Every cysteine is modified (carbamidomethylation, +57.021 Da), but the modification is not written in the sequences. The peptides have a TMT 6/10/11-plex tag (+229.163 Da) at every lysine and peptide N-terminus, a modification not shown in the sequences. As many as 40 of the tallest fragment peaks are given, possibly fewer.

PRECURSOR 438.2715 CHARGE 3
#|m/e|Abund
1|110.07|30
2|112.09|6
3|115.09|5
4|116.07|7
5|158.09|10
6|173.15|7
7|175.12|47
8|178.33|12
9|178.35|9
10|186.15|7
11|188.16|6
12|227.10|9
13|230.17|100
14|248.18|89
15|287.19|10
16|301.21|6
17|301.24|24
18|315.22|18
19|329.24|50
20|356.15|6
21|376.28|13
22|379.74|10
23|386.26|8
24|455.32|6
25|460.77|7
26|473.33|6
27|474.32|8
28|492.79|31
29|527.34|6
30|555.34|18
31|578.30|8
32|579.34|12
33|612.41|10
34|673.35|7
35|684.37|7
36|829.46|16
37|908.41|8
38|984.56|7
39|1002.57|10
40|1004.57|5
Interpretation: VPEEPKR
Match confidence: 0.95
Molecular formula: C53[13C]8H103N13[15N]2O16; Theoretical neutral mass: 1311.7916 Da; Precursor mass error: +0.8 ppm; Explained intensity: 53%; Backbone bonds with an ion: 4 of 6; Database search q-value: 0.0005; Organism: Homo sapiens; Precursor neutral mass: 1311.793 Da; Residues the ladder does not order: P2-E3, P5-K6
Peak labels: imm. R-NH3 112.09, y(1)-NH3 158.09, y(1) 175.12, whole tag 230.17, a(1) 301.24, y(3)++ 315.22, b(1) 329.24, PEE internal 356.15, y(4)++ 379.74, y(6)++ 492.79, a(3) 527.34, b(3) 555.34, y(3)-NH3 612.41, b(4) 684.37, y(6) 984.56

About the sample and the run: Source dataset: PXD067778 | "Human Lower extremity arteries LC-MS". organism=Homo sapiens. The study screens proteins in lower extremity arteries from patients with type 2 diabetes and from non-diabetic controls to find therapeutic targets for diabetic vascular complications. Three diabetic and three control artery samples, obtained at amputation, were labelled with a 6-plex TMT and measured together in repeated injections. The sample: material: lower extremity artery. Proteolytic enzyme: trypsin. The spectra come from TripleTOF 5600, and fragmentation was by HCD.